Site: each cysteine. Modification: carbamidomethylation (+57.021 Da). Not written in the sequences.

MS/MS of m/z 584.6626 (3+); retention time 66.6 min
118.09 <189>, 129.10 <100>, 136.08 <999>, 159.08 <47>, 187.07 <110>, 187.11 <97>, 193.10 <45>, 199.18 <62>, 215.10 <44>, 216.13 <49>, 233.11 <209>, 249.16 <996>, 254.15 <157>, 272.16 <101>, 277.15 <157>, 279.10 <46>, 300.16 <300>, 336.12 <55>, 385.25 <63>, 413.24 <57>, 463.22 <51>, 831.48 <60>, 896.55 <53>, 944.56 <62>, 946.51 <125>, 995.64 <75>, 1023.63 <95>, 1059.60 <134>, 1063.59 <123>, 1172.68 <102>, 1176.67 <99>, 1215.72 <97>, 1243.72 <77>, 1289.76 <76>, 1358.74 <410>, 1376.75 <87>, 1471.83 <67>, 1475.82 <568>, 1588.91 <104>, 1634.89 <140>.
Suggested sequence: YIGEIIGKRGIVGYDV
P(correct): 0.90
PTMs: none; Chemical formula: C81H130N20O23; Intensity explained: 67%; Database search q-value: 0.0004; Protein match: ATP synthase F(0) complex subunit g, mitochondrial (Atp5mg, Q9CPQ8); Protein positions: 88-103; Residues the ladder does not order: G3-E4, G7-Y14
Assigned peaks: y1 118.09 | Imm-Y 136.08 | int. GE-28 159.08 | int. GE 187.07 | y2-18 215.10 | y2 233.11 | a2 249.16 | b2 277.15 | int. YD 279.10 | int. IGE 300.16 | int. GYD 336.12 | int. IGEI 413.24 | b4 463.22 | y10 1063.59 | y11 1176.67 | y12 1289.76 | y14 1475.82 | y15 1588.91 | b15 1634.89

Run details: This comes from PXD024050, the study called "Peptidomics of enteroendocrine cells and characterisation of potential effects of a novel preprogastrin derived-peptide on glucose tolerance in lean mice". Sample source (organism): Mus musculus. Digestion enzyme: none used. Recorded on Q Exactive.